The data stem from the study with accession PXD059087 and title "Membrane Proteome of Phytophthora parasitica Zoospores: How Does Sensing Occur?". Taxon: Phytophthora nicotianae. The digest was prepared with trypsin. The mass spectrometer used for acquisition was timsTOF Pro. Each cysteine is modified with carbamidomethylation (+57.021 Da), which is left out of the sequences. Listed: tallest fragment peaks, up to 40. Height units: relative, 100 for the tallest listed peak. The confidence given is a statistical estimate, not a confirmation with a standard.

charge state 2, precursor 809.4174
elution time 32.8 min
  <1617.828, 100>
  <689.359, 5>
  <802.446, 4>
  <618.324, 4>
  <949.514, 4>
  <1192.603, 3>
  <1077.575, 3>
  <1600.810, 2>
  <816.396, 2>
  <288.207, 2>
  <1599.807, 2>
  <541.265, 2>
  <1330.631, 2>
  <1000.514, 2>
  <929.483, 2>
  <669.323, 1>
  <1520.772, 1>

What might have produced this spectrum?
PAGSIDQFLAGSADIR
Confidence: almost certain
Could also be: none

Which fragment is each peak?
288.207,y2+
541.265,b6+
618.324,y6+
669.323,b7+
689.359,y7+
802.446,y8+
816.396,b8+
929.483,b9+
949.514,y9+
1000.514,b10+
1077.575,y10+
1192.603,y11+
1330.631,b14+
1520.772,y15+
1617.828,p+

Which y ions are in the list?
y2, y6, y7, y8, y9, y10, y11 and y15.

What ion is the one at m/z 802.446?
It is y8+ at m/z 802.446: the last 8 residues (LAGSADIR), charge 1+.